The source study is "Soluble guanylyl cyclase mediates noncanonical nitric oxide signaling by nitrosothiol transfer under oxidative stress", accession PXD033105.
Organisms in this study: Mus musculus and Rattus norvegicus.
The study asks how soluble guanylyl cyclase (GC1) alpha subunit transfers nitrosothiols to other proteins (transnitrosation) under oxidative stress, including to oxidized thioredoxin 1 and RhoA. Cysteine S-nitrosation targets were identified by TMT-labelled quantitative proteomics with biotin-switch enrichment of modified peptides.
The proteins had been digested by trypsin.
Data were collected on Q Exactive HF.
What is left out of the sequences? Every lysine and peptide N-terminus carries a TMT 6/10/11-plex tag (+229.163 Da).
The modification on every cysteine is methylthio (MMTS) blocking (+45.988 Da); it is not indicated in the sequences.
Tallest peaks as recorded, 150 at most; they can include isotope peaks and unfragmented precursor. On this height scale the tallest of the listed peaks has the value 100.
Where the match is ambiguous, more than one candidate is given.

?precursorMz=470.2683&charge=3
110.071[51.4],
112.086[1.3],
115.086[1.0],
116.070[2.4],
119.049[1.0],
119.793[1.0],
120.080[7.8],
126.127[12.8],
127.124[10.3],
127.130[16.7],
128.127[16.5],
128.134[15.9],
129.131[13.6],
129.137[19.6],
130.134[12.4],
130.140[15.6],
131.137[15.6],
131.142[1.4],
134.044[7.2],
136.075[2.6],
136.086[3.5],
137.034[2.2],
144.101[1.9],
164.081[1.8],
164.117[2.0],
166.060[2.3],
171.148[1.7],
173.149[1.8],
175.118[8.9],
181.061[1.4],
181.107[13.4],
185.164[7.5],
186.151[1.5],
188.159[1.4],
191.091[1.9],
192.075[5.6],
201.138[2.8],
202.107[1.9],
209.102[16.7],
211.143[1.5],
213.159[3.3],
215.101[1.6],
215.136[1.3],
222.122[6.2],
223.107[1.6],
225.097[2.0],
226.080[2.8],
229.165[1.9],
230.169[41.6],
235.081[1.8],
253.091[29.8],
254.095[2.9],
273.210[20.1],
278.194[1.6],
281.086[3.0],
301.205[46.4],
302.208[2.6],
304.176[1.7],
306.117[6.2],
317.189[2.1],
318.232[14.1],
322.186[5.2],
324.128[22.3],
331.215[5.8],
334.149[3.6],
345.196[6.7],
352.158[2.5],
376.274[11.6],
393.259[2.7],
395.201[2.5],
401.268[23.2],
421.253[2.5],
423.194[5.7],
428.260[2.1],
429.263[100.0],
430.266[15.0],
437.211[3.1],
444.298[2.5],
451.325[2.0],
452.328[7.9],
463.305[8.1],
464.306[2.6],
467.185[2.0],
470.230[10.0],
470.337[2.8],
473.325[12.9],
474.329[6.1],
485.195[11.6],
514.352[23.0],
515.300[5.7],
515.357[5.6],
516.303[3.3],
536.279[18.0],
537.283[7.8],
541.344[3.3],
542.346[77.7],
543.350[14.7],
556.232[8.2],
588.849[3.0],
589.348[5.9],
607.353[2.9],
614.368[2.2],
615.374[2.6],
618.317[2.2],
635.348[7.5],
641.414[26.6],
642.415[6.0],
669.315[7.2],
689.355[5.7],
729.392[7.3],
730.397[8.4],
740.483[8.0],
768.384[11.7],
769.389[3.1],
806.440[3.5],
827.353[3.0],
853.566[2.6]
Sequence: AQLVVIAHDVD (prob. 99%)
Modified residues: only the fixed ones; Elemental formula: C60[13C]4H106N15[15N]O19; Precursor mass error: -6.7 ppm; Share of listed intensity explained: 73%; Neutral mass: 1407.783 Da; Peptide ends: one end was not made by the enzyme
Interpreted peaks:
- 110.07: immonium H
- 126.13: reporter ion
- 127.12: reporter ion
- 127.13: reporter ion
- 128.13: reporter ion
- 128.13: reporter ion
- 129.13: reporter ion
- 129.14: reporter ion
- 130.13: reporter ion
- 130.14: reporter ion
- 131.14: reporter ion
- 131.14: reporter ion
- 134.04: y1
- 181.11: int AH-CO
- 185.16: int LV-CO
- 209.10: int AH
- 213.16: int LV
- 215.10: y2-H2O
- 225.10: int HD-CO
- 230.17: intact tag
- 253.09: int HD
- 254.10: int HD M+1
- 273.21: a1
- 301.21: b1
- 302.21: b1 M+1
- 322.19: int IAH
- 324.13: int AHD
- 352.16: int HDV
- 401.27: a2
- 421.25: int VIAH
- 423.19: int AHDV
- 429.26: b2
- 430.27: b2 M+1
- 437.21: int IAHD
- 467.19: y4-H2O
- 485.20: y4
- 514.35: a3
- 515.36: a3 M+1
- 542.35: b3
- 543.35: b3 M+1
- 556.23: y5
- 588.85: b9++
- 641.41: b4
- 642.42: b4 M+1
- 669.32: y6
- 740.48: b5
- 768.38: y7
- 769.39: y7 M+1
- 853.57: b6